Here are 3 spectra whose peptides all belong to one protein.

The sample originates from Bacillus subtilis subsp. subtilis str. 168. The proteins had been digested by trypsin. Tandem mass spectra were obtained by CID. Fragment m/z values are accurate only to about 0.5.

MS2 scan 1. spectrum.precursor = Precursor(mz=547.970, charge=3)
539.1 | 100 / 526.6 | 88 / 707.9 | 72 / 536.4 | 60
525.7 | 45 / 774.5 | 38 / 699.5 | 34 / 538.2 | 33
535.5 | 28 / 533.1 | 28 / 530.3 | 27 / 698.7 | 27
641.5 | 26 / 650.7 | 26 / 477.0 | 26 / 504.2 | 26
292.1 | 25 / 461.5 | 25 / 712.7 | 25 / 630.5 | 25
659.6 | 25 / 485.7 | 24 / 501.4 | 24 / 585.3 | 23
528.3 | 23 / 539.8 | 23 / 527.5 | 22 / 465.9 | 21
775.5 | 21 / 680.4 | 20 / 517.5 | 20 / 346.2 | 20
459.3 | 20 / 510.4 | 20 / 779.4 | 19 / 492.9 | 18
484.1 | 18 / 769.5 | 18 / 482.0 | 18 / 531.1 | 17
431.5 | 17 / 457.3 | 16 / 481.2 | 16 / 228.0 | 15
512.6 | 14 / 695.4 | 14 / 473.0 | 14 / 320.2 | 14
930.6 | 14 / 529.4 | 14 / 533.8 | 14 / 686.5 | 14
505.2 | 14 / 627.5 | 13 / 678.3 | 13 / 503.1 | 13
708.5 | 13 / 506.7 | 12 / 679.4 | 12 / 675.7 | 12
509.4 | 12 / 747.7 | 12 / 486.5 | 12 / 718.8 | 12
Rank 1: NLNSVLAGNEK(+43.01)LAQK, probability 85%
Assignments: y13^2 707.9, b6 641.5, y5 630.5, y9^2 501.4, b5 528.3, y8^2 465.9, y3 346.2, y4 459.3, b5-H2O or y14^3 510.4, b8 769.5, y8 930.6

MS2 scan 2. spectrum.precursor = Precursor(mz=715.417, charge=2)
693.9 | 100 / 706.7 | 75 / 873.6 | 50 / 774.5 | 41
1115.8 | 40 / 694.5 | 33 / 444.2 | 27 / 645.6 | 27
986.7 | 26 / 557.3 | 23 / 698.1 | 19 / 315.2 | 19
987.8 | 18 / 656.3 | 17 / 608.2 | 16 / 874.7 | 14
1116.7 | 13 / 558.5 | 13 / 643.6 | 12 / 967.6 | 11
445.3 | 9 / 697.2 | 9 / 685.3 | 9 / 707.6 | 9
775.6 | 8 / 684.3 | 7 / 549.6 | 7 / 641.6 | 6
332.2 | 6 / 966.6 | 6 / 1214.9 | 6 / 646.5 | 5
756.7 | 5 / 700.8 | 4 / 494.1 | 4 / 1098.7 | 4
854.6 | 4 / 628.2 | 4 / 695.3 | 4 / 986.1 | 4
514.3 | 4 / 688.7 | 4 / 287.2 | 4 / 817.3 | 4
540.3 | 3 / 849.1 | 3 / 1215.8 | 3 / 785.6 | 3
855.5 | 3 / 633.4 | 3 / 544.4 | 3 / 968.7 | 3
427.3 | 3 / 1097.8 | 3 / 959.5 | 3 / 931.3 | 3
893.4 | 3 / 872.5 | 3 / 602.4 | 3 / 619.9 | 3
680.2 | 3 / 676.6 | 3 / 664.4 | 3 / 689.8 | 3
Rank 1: (+43.01)-TAVELVESLLGKK, probability 90%
Assignments: parent-H2O^2 706.7, y8 873.6, y7 774.5, y10 1115.8, b4 444.2, y6 645.6, y9 986.7, b5 557.3, b3 315.2, y9 isotope 987.8, b6 656.3, y11^2 608.2, y8 isotope 874.7, y10 isotope 1116.7, y12^2 643.6, b9-H2O 967.6, y7 isotope 775.6, y3 332.2, y11 1214.9, y6 isotope 646.5, b8-H2O 854.6, a3 287.2, y11 isotope 1215.8, b7 785.6, y10-H2O 1097.8, b8 872.5

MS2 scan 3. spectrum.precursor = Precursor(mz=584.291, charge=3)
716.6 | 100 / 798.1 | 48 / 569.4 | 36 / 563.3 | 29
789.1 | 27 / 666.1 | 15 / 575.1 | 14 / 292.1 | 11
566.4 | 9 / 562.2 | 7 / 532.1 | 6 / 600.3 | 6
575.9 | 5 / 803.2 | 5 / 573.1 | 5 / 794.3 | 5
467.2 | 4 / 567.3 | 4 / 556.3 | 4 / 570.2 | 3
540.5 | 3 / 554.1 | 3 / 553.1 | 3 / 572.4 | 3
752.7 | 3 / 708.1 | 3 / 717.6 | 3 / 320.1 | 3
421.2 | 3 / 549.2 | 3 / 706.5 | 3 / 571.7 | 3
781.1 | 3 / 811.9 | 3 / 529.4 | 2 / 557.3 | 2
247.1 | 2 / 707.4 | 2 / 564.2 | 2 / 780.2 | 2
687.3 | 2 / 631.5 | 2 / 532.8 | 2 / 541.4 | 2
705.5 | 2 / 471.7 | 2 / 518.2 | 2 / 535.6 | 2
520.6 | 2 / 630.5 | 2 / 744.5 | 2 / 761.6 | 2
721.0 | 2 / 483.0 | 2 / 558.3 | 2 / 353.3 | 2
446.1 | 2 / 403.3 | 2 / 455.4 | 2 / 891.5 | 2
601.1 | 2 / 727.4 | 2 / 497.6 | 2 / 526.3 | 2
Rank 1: (+57.02)-VYTMHEIDRLGMTK, probability 85%
Assignments: y12^2 716.6, y13^2 798.1, y13-H2O^2 789.1, y11^2 666.1, a2 292.1, y10^2 600.3, y8^2 467.2, b2 320.1, b3 421.2, y5 549.2, y6 705.5

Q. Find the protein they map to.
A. Arginase (rocF, P39138).

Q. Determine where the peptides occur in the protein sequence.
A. NLNSVLAGNEKLAQK (65-79), VYTMHEIDRLGMTK (190-203), TAVELVESLLGKK (282-294).

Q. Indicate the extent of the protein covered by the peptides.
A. Sequence coverage is 14% (42 of 296 residues).